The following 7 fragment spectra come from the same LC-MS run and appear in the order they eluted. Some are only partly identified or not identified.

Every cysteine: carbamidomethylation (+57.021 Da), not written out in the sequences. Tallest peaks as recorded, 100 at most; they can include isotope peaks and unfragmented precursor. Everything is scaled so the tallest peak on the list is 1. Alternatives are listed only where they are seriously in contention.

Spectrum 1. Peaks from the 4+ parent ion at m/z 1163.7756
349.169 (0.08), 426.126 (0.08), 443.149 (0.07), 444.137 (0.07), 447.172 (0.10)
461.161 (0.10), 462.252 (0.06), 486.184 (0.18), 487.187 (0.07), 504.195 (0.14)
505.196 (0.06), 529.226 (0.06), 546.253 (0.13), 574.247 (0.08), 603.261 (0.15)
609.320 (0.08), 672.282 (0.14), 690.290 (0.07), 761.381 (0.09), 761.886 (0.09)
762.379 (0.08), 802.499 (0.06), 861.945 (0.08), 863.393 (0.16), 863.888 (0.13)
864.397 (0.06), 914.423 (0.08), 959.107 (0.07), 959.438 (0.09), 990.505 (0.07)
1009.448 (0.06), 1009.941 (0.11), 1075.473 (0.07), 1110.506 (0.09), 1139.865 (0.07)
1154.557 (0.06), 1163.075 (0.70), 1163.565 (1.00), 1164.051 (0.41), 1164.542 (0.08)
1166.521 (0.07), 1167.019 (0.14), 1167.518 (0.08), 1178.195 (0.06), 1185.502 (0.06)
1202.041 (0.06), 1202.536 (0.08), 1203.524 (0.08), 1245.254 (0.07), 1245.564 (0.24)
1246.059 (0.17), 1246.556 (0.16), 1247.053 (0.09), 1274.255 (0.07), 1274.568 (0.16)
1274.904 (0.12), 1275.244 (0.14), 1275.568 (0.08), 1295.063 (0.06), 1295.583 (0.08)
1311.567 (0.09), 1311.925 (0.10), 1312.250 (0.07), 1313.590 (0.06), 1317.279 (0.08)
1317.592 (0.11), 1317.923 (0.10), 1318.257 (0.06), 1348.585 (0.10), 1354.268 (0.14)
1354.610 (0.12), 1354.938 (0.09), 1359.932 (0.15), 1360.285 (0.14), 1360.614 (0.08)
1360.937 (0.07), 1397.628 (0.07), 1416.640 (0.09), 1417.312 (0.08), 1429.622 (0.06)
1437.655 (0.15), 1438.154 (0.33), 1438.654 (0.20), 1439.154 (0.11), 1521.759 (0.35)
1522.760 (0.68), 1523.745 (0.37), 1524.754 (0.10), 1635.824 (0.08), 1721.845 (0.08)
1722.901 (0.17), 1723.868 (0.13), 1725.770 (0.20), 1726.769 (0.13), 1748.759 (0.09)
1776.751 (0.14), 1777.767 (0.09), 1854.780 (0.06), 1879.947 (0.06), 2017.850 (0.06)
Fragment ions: none made
Peptide call: no reliable match

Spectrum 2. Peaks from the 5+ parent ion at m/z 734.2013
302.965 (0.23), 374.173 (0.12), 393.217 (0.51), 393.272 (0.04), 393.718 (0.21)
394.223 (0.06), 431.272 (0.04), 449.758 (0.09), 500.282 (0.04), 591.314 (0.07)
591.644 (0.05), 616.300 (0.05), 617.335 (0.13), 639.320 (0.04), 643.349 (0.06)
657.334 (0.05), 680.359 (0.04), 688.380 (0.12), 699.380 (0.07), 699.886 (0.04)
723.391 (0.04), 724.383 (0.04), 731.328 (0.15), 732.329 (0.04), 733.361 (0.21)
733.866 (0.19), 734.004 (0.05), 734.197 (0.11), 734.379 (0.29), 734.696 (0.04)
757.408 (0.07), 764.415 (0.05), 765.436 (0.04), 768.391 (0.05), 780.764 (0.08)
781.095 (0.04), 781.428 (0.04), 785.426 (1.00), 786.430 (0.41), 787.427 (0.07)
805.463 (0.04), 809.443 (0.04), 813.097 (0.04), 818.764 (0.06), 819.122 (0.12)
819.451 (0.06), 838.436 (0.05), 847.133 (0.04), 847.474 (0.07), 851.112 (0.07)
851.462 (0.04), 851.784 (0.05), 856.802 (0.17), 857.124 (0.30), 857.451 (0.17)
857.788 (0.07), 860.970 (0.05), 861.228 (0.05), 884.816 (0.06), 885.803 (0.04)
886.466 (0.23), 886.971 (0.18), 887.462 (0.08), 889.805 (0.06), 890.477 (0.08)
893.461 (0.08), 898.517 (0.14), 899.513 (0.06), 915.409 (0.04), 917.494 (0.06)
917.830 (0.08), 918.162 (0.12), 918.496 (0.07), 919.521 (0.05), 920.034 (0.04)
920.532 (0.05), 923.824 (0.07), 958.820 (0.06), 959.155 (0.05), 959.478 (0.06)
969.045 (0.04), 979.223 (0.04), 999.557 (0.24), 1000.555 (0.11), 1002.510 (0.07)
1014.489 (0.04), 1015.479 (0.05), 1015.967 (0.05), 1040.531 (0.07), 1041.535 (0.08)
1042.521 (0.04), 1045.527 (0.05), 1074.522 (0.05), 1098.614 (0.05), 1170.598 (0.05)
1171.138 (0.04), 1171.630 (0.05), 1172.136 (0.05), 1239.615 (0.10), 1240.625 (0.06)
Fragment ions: none made
Peptide call: unassigned

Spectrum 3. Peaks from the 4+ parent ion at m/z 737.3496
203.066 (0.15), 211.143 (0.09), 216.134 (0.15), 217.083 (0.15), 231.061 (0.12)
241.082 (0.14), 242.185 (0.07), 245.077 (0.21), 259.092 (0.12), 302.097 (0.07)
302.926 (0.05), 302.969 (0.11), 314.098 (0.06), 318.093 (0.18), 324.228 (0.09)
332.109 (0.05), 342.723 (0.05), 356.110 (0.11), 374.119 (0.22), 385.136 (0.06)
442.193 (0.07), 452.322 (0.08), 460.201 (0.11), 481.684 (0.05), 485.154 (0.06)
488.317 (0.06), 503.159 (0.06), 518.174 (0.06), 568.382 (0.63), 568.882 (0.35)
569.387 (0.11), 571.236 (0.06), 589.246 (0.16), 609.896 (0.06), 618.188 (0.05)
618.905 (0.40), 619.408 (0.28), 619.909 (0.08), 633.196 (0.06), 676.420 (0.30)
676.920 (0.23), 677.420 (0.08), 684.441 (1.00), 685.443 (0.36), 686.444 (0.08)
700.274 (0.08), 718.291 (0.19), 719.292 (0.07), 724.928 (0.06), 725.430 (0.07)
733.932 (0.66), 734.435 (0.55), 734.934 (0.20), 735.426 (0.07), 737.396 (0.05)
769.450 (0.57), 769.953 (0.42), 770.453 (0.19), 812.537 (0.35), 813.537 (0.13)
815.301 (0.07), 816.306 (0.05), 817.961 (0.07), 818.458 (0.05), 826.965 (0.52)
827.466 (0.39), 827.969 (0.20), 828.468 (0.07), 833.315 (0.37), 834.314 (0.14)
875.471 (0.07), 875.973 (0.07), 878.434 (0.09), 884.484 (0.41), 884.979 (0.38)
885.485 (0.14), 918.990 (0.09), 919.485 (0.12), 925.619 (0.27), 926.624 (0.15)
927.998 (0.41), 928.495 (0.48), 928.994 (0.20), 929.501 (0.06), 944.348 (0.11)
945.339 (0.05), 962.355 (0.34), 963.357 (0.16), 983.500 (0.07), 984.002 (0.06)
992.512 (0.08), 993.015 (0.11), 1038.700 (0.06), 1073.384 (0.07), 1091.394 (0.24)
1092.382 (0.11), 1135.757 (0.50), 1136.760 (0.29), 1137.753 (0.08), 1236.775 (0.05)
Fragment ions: none made
Peptide call: no confident match

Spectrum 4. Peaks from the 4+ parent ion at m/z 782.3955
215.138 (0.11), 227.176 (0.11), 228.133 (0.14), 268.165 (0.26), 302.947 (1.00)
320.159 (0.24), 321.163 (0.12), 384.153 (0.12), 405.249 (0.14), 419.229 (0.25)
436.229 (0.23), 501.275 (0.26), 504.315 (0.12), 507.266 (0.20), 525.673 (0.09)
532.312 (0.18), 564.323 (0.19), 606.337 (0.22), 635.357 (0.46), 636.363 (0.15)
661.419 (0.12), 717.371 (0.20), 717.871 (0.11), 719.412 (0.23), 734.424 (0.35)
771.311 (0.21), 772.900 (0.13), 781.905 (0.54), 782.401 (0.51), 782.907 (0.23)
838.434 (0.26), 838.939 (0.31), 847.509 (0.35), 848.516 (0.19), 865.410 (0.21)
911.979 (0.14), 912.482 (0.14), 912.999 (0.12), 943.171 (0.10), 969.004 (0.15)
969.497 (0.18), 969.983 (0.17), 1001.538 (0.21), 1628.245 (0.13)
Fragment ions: none made
Peptide call: no reliable match

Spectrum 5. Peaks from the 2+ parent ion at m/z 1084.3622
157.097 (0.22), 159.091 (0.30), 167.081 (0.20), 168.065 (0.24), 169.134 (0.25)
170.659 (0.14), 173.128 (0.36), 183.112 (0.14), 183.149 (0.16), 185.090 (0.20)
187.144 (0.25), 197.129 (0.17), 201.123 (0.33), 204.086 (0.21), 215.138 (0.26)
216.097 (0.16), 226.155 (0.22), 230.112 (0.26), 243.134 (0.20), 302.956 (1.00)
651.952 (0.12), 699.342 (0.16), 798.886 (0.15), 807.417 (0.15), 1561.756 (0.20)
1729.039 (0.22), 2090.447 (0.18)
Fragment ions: none made
Peptide call: none found

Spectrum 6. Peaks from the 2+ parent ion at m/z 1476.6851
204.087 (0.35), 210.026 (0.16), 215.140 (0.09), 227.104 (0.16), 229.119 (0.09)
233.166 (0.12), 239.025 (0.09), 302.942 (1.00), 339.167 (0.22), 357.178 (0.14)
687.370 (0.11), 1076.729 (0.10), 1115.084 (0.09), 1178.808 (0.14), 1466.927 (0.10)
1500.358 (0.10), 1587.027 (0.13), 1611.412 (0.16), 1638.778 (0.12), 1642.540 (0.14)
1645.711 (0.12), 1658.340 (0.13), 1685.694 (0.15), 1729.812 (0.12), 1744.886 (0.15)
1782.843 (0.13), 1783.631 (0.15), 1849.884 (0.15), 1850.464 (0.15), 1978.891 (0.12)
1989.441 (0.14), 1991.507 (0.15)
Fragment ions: none made
Peptide call: unknown

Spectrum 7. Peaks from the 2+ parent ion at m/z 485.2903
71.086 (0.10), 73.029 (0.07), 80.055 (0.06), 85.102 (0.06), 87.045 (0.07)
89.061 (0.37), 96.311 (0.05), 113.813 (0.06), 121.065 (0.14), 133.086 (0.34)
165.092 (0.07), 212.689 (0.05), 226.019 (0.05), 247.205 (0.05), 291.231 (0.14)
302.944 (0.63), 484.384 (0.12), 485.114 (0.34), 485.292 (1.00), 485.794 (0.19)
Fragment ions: none made
Peptide call: no reliable match

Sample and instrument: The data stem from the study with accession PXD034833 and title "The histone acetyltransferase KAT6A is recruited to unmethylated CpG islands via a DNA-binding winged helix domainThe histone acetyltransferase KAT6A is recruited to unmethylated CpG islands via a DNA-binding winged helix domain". Biological source: Homo sapiens. Affinity purification–mass spectrometry to identify interaction partners of the histone acetyltransferase KAT6A. FLAG-HA-tagged wild-type KAT6A, a winged helix WH1 KQ-AA DNA-binding mutant and a FLAG-HA-GFP control were stably expressed in HEK293 cells and immunoprecipitated, in biological triplicates. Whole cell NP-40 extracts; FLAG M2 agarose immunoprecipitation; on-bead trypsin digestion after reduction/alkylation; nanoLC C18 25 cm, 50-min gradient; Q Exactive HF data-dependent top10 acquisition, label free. Conditions of this sample: strain: HEK293; material: cells; extract: FLAG immunoprecipitation. Digestion enzyme: trypsin. The measurements used Q Exactive HF as the mass spectrometer and HCD for fragmentation.